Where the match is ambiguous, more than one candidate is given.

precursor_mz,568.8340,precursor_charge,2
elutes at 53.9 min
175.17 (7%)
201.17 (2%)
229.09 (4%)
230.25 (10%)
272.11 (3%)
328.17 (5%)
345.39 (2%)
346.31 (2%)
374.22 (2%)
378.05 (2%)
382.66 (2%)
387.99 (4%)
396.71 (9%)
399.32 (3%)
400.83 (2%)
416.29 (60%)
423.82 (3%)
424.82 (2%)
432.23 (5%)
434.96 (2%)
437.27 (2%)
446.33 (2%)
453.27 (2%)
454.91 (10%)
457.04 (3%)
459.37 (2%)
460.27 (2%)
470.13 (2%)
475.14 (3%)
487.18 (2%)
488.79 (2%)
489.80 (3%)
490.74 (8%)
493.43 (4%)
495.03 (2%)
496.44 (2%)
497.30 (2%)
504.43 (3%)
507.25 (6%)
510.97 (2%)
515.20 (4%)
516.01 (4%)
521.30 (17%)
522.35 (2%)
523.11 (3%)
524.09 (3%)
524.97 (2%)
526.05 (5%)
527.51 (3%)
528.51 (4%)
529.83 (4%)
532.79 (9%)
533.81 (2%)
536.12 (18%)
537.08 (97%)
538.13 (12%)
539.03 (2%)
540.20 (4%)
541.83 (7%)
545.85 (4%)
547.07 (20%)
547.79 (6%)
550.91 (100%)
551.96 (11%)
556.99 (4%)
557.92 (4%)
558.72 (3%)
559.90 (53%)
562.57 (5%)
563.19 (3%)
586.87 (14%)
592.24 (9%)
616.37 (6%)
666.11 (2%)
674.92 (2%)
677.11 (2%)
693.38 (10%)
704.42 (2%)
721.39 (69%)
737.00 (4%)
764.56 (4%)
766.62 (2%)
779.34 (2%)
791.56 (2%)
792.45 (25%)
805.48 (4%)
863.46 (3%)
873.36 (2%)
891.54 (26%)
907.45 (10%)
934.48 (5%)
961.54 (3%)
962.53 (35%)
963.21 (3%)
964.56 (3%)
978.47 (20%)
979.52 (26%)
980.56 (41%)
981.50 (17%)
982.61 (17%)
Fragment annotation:
y1: 175.17
y2-17: 229.09
y3-17: 328.17
b5(2+): 396.71
y4-17: 399.32
y4: 416.29
b2-17: 504.43
b2: 521.30
b2 isotope: 522.35
precursor-18(2+): 559.90
b3: 592.24
y6: 616.37
a4: 693.38
b4: 721.39
b5: 792.45
a6: 863.46
b6: 891.54
b7: 962.53
Sequence: K[TMT6plex]YAEAVAR
Conf.: strong
Molecular formula: C48[13C]4H86N13[15N]O14; Calculated monoisotopic mass: 1135.6552 Da; Precursor error: -1.6 ppm; Explained intensity: 35%; Cleavages seen: 6 of 7; Protein match: Phosphoglycerate kinase 1 (Pgk1, P16617); Species: Rattus norvegicus; Residues the ladder does not order: K1-Y2

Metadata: Taxon: Rattus norvegicus. Conditions of this sample: strain: Han Wistar (RjHan:WI); time: 12 weeks on diet; diet: CDAA and CSAA animals mixed in one TMT plex. Protein digestion was performed with trypsin. Run on Orbitrap Fusion Lumos, fragmented with CID. Fragment tolerance: 0.5 m/z.